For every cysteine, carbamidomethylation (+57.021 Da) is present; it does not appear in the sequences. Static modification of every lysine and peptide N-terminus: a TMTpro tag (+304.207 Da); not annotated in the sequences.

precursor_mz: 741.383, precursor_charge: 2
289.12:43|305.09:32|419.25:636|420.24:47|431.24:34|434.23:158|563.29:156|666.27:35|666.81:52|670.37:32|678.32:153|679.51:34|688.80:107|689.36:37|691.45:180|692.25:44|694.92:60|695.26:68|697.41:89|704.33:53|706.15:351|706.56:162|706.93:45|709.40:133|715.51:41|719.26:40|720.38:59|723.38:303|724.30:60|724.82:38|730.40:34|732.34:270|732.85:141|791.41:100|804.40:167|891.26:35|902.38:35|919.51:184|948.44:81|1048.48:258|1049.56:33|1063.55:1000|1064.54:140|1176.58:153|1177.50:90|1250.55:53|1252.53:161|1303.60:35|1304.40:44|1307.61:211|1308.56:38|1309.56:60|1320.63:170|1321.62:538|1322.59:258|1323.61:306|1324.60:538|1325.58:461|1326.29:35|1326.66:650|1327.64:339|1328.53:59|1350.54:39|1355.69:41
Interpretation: EEQLGSDIMR
Conf.: near certain
Could also be: none in contention
Mods: only the fixed ones
Elemental formula: C55[13C]7H105N15[15N]2O22S
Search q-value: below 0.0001
Protein: Protein translocase subunit SecA (secA, A0A291Q9L4)
Location: 766-775
Species: Streptomyces formicae
Measured neutral mass: 1480.751 Da
Residues the ladder does not order: G5-S6
Annotation:
289.12:43 = y2-NH3|305.09:32 = unassigned|419.25:636 = y3|420.24:47 = y3 isotope|431.24:34 = unassigned|434.23:158 = b1|563.29:156 = b2|666.27:35 = unassigned|666.81:52 = unassigned|670.37:32 = unassigned|678.32:153 = y6|679.51:34 = y6 isotope|688.80:107 = unassigned|689.36:37 = unassigned|691.45:180 = b3|692.25:44 = b3 isotope|694.92:60 = unassigned|695.26:68 = unassigned|697.41:89 = unassigned|704.33:53 = unassigned|706.15:351 = unassigned|706.56:162 = unassigned|706.93:45 = unassigned|709.40:133 = unassigned|715.51:41 = unassigned|719.26:40 = unassigned|720.38:59 = unassigned|723.38:303 = unassigned|724.30:60 = unassigned|724.82:38 = unassigned|730.40:34 = unassigned|732.34:270 = precursor-H2O²⁺|732.85:141 = unassigned|791.41:100 = y7|804.40:167 = b4|891.26:35 = unassigned|902.38:35 = y8-NH3|919.51:184 = y8|948.44:81 = b6|1048.48:258 = y9|1049.56:33 = y9 isotope|1063.55:1000 = b7|1064.54:140 = b7 isotope|1176.58:153 = b8|1177.50:90 = b8 isotope|1250.55:53 = unassigned|1252.53:161 = unassigned|1303.60:35 = unassigned|1304.40:44 = unassigned|1307.61:211 = b9|1308.56:38 = b9 isotope|1309.56:60 = unassigned|1320.63:170 = unassigned|1321.62:538 = unassigned|1322.59:258 = unassigned|1323.61:306 = unassigned|1324.60:538 = unassigned|1325.58:461 = unassigned|1326.29:35 = unassigned|1326.66:650 = unassigned|1327.64:339 = unassigned|1328.53:59 = unassigned|1350.54:39 = unassigned|1355.69:41 = unassigned

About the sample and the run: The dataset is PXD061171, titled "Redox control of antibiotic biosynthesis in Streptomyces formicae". The sample was taken from Streptomyces formicae. The sample: material: whole-cell biomass; medium: SFM agar; time: 5 days growth. The protease used was trypsin. Instrument used: Orbitrap Eclipse. Fragmentation used: CID. Fragment m/z values are accurate only to about 0.5.